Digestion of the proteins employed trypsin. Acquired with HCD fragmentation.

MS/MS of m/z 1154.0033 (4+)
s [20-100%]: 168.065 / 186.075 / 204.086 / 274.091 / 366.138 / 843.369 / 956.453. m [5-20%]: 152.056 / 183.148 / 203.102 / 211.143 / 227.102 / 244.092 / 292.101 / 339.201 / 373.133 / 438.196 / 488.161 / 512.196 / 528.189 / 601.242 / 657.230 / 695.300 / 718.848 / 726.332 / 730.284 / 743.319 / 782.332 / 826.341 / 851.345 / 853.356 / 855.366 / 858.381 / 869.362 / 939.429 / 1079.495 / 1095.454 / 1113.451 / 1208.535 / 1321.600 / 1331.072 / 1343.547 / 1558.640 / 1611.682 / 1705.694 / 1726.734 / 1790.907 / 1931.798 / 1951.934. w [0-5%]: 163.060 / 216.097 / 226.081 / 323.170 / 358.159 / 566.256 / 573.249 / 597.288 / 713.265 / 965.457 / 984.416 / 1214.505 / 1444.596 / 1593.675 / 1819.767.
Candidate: NEEDIEIIPIQEEEEEETETNFPEPPQDQESSPIENDSSP
Match probability: 90%
Modified residues: none; Calculated monoisotopic mass: 4611.9784 Da; Precursor error: +1.2 ppm; Cleavages seen: 10 of 39; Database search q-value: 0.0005; Observed mass: 4611.984 Da; Residues the ladder does not order: N1-E2, P9-E24, P25-S32, P33-S38, S39-P40
Peak annotations:
  203.102 y2
  216.097 a2
  226.081 b2-H2O
  244.092 b2
  323.170 PPQ internal
  339.201 PIQ internal
  358.159 EDI internal
  373.133 b3
  438.196 PPQD internal
  488.161 b4
  566.256 PPQDQ internal
  573.249 a5
  597.288 PIQEE internal
  601.242 b5
  695.300 PPQDQE internal
  713.265 b6-NH3
  726.332 PIQEEE internal
  730.284 b6
  743.319 y7-H2O
  826.341 b7-NH3
  843.369 b7
  858.381 y8
  939.429 b8-NH3
  956.453 b8
  1611.682 y15-H2O
  1726.734 y16